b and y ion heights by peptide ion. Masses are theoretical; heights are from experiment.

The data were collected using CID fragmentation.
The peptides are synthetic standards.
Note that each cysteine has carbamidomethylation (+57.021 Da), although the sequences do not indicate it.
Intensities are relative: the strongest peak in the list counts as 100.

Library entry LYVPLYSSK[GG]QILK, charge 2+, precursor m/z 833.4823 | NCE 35
(277.15 12.0) = b2
(376.22 5.0) = b3
(459.27 1.0) = y7^2
(473.28 2.0) = b4
(501.34 2.0) = y4
(540.81 1.0) = y8^2
(586.36 3.0) = b5
(597.35 1.0) = y9^2
(645.87 100.0) = y10^2
(647.35 17.0) = b10^2
(695.41 29.0) = y11^2
(703.89 5.0) = b11^2
(743.48 8.0) = y5
(749.42 7.0) = b6
(760.43 11.0) = b12^2
(776.94 32.0) = y12^2
(917.54 22.0) = y7
(923.49 1.0) = b8
(1080.60 13.0) = y8
(1165.63 4.0) = b9
(1193.69 2.0) = y9
(1290.74 44.0) = y10
(1293.68 8.0) = b10
(1389.81 4.0) = y11
(1406.77 12.0) = b11

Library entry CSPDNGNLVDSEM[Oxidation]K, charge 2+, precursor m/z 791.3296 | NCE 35
(248.07 2.0) = b2
(294.15 2.0) = y2
(460.15 2.0) = b4
(510.22 12.0) = y4
(561.76 2.0) = y10^2
(574.19 2.0) = b5
(625.25 22.0) = y5
(667.80 100.0) = y12^2
(711.31 5.0) = y13^2
(724.32 11.0) = y6
(745.26 1.0) = b7
(837.40 6.0) = y7
(858.34 2.0) = b8
(951.45 3.0) = y8
(957.41 4.0) = b9
(1008.47 8.0) = y9
(1072.44 6.0) = b10
(1122.51 8.0) = y10
(1237.54 2.0) = y11
(1334.59 15.0) = y12

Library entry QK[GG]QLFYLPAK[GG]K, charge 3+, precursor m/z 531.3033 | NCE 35
(279.17 27.0) = y4^2
(335.72 9.0) = y5^2
(371.20 4.0) = b2
(380.21 3.0) = b5^2
(389.25 2.0) = y2
(417.25 6.0) = y6^2
(460.29 3.0) = y3
(461.74 19.0) = b6^2
(490.78 2.0) = y7^2
(499.26 2.0) = b3
(518.28 26.0) = b7^2
(557.34 100.0) = y4
(566.81 1.0) = b8^2
(612.35 1.0) = b4
(670.42 9.0) = y5
(723.40 1.0) = b10^2
(759.41 3.0) = b5
(833.49 7.0) = y6
(922.48 8.0) = b6
(1035.56 5.0) = b7

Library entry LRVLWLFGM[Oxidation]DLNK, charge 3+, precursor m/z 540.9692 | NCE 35
(185.13 3.0) = b3^2
(241.68 11.0) = b4^2
(245.14 3.0) = y4^2
(261.16 12.0) = y2
(270.19 4.0) = b2
(318.65 3.0) = y5^2
(334.72 8.0) = b5^2
(347.17 15.0) = y6^2
(369.26 10.0) = b3
(374.24 6.0) = y3
(391.26 70.0) = b6^2
(420.70 100.0) = y7^2
(464.79 81.0) = b7^2
(477.24 27.0) = y8^2
(482.34 16.0) = b4
(489.27 15.0) = y4
(493.30 22.0) = b8^2
(566.82 5.0) = b9^2
(570.28 6.0) = y9^2
(624.33 10.0) = b10^2
(636.30 11.0) = y5
(668.42 27.0) = b5
(676.36 7.0) = y11^2
(680.88 17.0) = b11^2
(693.32 77.0) = y6
(737.90 42.0) = b12^2
(754.41 5.0) = y12^2
(781.51 70.0) = b6
(840.39 68.0) = y7
(928.58 9.0) = b7
(953.48 5.0) = y8

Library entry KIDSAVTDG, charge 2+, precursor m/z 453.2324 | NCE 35
(191.07 19.0) = y2
(242.19 4.0) = b2
(292.11 46.0) = y3
(307.68 6.0) = b6^2
(357.21 6.0) = b3
(358.20 8.0) = b7^2
(391.18 12.0) = y4
(415.72 44.0) = b8^2
(444.25 60.0) = b4
(462.22 2.0) = y5
(515.28 17.0) = b5
(549.25 6.0) = y6
(614.35 100.0) = b6
(664.28 8.0) = y7
(715.40 48.0) = b7
(777.36 3.0) = y8
(830.43 3.0) = b8

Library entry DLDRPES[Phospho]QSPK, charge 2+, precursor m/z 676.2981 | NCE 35
(229.12 1.0) = b2
(244.17 9.0) = y2
(313.63 1.0) = y5^2
(331.20 8.0) = y3
(378.15 1.0) = y6^2
(447.17 2.0) = b7^2
(459.26 7.0) = y4
(500.25 19.0) = b4
(504.73 14.0) = y8^2
(511.20 2.0) = b8^2
(554.72 2.0) = b9^2
(562.24 9.0) = y9^2
(597.30 4.0) = b5
(603.25 4.0) = b10^2
(618.78 100.0) = y10^2
(626.25 17.0) = y5
(726.34 12.0) = b6
(755.30 3.0) = y6
(852.35 12.0) = y7
(1008.45 1.0) = y8
(1021.40 2.0) = b8
(1108.43 7.0) = b9
(1205.48 1.0) = b10

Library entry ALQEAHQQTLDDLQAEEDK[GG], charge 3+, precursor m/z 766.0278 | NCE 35
(261.16 16.0) = y1
(313.19 3.0) = b3
(376.18 34.0) = y2
(417.19 3.0) = y6^2
(442.23 3.0) = b4
(453.73 5.0) = b8^2
(473.73 5.0) = y7^2
(504.25 20.0) = b9^2
(505.23 25.0) = y3
(513.27 3.0) = b5
(531.24 2.0) = y8^2
(560.79 19.0) = b10^2
(588.75 7.0) = y9^2
(618.30 17.0) = b11^2
(634.27 33.0) = y4
(645.30 11.0) = y10^2
(650.33 4.0) = b6
(675.82 80.0) = b12^2
(695.82 7.0) = y11^2
(705.30 100.0) = y5
(732.36 43.0) = b13^2
(778.38 7.0) = b7
(796.39 45.0) = b14^2
(823.88 2.0) = y13^2
(831.91 81.0) = b15^2
(833.36 36.0) = y6
(892.41 6.0) = y14^2
(896.43 72.0) = b16^2
(906.44 17.0) = b8
(927.93 7.0) = y15^2
(946.45 14.0) = y7
(960.95 34.0) = b17^2
(992.45 19.0) = y16^2
(1007.49 14.0) = b9
(1018.46 81.0) = b18^2
(1056.48 28.0) = y17^2
(1061.47 15.0) = y8
(1120.57 13.0) = b10
(1176.50 29.0) = y9
(1235.60 7.0) = b11
(1289.59 6.0) = y10
(1350.63 6.0) = b12
(1390.63 3.0) = y11
(1463.71 5.0) = b13
(1591.77 2.0) = b14

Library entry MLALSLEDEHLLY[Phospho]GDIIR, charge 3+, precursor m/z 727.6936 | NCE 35
(245.13 5.0) = b2
(316.17 9.0) = b3
(401.29 3.0) = y3
(429.25 3.0) = b4
(516.31 2.0) = y4
(573.34 5.0) = y5
(590.30 2.0) = y9^2
(626.82 3.0) = b11^2
(629.37 3.0) = b6
(654.82 4.0) = y10^2
(683.36 4.0) = b12^2
(712.33 11.0) = y11^2
(758.41 1.0) = b7
(776.86 10.0) = y12^2
(804.87 4.0) = b13^2
(816.37 6.0) = y6
(833.38 18.0) = b14^2
(873.44 1.0) = b8
(876.91 60.0) = y14^2
(890.90 2.0) = b15^2
(929.45 1.0) = y7
(933.46 32.0) = y15^2
(968.97 100.0) = y16^2
(1025.52 11.0) = y17^2
(1042.53 2.0) = y8
(1252.62 1.0) = b11

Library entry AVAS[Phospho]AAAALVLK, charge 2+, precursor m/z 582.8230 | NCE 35
(171.11 7.0) = b2
(242.15 14.0) = b3
(260.20 28.0) = y2
(343.23 2.0) = y7^2
(359.27 47.0) = y3
(378.75 4.0) = y8^2
(409.15 4.0) = b4
(462.25 5.0) = y9^2
(472.35 51.0) = y4
(480.19 27.0) = b5
(497.77 100.0) = y10^2
(543.39 66.0) = y5
(547.30 22.0) = y11^2
(551.22 54.0) = b6
(614.42 100.0) = y6
(622.26 9.0) = b7
(685.46 99.0) = y7
(693.30 14.0) = b8
(756.50 19.0) = y8
(806.38 17.0) = b9
(905.45 21.0) = b10
(923.50 32.0) = y9
(994.53 47.0) = y10
(1018.53 11.0) = b11

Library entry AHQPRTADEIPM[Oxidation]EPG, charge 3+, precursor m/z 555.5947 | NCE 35
(173.09 11.5) = y2
(209.10 3.1) = b2
(302.13 2.1) = y3
(337.16 1.0) = b3
(381.70 1.0) = b7^2
(439.22 1.0) = b8^2
(503.74 7.3) = b9^2
(546.22 18.8) = y5
(560.28 5.2) = b10^2
(682.32 24.0) = b12^2
(746.85 100.0) = b13^2
(1119.55 3.1) = b10